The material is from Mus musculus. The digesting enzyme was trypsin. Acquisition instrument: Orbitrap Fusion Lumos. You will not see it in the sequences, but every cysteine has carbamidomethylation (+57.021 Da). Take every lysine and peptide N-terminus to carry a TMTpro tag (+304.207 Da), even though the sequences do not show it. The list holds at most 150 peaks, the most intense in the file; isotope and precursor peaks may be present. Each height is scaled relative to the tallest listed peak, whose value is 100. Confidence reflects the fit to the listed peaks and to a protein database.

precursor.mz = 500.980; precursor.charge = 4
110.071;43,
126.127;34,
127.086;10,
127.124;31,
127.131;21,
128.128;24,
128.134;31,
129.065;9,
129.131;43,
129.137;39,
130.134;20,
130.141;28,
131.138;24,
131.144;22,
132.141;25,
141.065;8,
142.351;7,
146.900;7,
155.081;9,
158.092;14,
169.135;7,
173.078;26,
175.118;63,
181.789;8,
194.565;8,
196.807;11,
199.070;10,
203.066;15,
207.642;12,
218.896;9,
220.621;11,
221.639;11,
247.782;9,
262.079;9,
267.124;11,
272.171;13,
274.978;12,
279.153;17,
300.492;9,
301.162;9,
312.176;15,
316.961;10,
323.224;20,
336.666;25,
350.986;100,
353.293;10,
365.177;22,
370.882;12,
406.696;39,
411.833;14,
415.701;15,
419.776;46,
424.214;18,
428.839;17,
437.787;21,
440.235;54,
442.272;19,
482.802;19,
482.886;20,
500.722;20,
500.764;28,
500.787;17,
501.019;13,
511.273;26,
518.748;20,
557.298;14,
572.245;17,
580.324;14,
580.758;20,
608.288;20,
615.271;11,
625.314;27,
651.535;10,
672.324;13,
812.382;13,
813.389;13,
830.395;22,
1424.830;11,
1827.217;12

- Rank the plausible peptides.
  HDDGTQSDSENAGAHR (0.99)

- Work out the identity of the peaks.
  110.071 (imm H) | 126.127 (reporter ion) | 127.124 (reporter ion) | 127.131 (reporter ion) | 128.128 (reporter ion) | 128.134 (reporter ion) | 129.065 (internal AG) | 129.131 (reporter ion) | 129.137 (reporter ion) | 130.134 (reporter ion) | 130.141 (reporter ion) | 131.138 (reporter ion) | 131.144 (reporter ion) | 132.141 (reporter ion) | 158.092 (y1-NH3) | 175.118 (y1) | 203.066 (internal SD) | 220.621 (y4²⁺) | 221.639 (b1²⁺) | 279.153 (b2²⁺) | 312.176 (y2) | 336.666 (b3²⁺) | 365.177 (b4²⁺) | 406.696 (b5-H2O²⁺) | 415.701 (b5²⁺) | 440.235 (y4) | 442.272 (b1) | 511.273 (y5) | 557.298 (b2) | 572.245 (b8-NH3²⁺) | 580.758 (b8²⁺) | 608.288 (y6-NH3) | 615.271 (b9-H2O²⁺) | 625.314 (y6) | 672.324 (b3) | 812.382 (b5-H2O) | 813.389 (b5-H2O iso1) | 830.395 (b5)

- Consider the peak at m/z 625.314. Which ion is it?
  The m/z 625.314 peak is y6, meaning the last 6 residues (NAGAHR), charge 1+.